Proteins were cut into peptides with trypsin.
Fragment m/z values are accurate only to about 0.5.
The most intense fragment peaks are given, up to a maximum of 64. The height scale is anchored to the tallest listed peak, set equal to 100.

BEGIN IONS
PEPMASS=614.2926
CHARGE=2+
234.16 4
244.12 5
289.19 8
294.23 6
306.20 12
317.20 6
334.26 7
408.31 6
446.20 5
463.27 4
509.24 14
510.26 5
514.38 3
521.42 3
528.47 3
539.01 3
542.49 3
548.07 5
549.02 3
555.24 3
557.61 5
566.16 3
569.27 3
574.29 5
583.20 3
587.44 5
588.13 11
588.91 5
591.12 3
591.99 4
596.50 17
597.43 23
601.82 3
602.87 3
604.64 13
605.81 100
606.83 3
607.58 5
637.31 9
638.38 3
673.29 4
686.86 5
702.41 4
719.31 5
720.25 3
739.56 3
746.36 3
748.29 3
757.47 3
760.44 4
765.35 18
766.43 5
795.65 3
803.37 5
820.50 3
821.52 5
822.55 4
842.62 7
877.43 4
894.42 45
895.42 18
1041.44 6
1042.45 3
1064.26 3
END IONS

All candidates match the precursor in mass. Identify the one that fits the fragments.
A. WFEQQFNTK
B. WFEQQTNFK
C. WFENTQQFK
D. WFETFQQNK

Candidate B.

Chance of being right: 99%
What each peak is:
| m/z | ion |
|---|---|
| 294.23 | y2 |
| 306.20 | a2 |
| 334.26 | b2 |
| 408.31 | y3 |
| 463.27 | b3 |
| 509.24 | y4 |
| 510.26 | y4 M+1 |
| 574.29 | b4-NH3 |
| 637.31 | y5 |
| 638.38 | y5 M+1 |
| 719.31 | b5 |
| 720.25 | b5 M+1 |
| 765.35 | y6 |
| 766.43 | y6 M+1 |
| 803.37 | b6-NH3 |
| 820.50 | b6 |
| 877.43 | y7-NH3 |
| 894.42 | y7 |
| 895.42 | y7 M+1 |
| 1041.44 | y8 |
| 1042.45 | y8 M+1 |